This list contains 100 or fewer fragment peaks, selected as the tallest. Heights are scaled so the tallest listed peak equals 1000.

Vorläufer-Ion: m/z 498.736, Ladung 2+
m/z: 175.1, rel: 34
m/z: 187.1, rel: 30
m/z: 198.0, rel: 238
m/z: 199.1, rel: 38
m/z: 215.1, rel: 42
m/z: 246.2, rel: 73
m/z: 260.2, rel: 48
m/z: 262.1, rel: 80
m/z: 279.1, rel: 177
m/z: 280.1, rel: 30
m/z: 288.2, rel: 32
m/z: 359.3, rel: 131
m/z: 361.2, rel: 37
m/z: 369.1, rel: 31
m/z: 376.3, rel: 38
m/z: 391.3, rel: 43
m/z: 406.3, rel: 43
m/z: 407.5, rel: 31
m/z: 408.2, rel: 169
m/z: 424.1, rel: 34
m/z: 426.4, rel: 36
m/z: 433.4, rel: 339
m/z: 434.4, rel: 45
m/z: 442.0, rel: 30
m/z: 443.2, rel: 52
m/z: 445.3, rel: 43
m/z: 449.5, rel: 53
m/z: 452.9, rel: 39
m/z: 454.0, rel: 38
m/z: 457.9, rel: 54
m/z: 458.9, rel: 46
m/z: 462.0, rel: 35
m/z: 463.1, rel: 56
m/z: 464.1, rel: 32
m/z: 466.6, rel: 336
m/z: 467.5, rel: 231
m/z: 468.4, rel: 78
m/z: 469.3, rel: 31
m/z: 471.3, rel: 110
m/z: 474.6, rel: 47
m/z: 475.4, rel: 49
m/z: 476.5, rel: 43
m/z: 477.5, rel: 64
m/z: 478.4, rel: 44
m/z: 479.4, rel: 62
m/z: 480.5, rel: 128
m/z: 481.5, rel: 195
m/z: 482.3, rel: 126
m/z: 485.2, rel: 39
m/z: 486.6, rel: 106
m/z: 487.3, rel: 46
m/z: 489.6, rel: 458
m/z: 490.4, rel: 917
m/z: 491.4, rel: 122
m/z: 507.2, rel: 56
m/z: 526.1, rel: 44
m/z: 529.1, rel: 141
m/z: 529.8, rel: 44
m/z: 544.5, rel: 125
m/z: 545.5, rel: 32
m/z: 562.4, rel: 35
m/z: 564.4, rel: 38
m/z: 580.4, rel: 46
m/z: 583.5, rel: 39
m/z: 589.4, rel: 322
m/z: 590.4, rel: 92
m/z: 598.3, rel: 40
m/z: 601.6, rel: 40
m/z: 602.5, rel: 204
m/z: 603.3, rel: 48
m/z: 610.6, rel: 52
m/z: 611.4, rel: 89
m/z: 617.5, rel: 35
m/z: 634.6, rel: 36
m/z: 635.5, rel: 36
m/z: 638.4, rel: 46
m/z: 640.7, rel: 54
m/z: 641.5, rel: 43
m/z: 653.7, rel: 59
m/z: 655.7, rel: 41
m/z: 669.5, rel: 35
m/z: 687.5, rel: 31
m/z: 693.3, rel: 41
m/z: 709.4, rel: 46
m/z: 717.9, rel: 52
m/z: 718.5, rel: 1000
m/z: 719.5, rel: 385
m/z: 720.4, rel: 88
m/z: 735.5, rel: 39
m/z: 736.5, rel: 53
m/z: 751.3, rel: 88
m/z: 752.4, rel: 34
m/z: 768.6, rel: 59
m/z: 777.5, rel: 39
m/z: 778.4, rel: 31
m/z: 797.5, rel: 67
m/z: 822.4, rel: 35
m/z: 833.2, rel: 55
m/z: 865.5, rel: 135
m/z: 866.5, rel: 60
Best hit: MM(ox)EVMLAR
Posterior probability: 95%
Modifications: oxidation on M2
Theoretical neutral mass: 995.4602 Da
Intensity explained: 48%
Cleavages seen: 7 of 7
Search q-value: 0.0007
Measured neutral mass: 995.457 Da
Assignments: y1 at 175.1, y2 at 246.2, b2 at 279.1, y3 at 359.3, b3 at 408.2, y7²⁺ at 433.4, precursor-H2O²⁺ at 489.6, y4 at 490.4, y4 iso1 at 491.4, b4 at 507.2, y5 at 589.4, y5 iso1 at 590.4, b5 at 638.4, y6 at 718.5, y6 iso1 at 719.5, b6 at 751.3, b6 iso1 at 752.4, b7 at 822.4, y7 at 865.5, y7 iso1 at 866.5

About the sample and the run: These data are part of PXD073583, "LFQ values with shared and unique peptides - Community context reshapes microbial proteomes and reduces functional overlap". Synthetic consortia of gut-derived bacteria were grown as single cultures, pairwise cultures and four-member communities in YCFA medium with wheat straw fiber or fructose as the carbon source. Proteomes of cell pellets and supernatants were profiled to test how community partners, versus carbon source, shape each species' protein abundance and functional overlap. Conditions of this sample: medium: YCFA medium. Proteolysis was carried out with trypsin. Ions fragmented via CID. Fragment masses are of low resolution, good to about 0.5 m/z.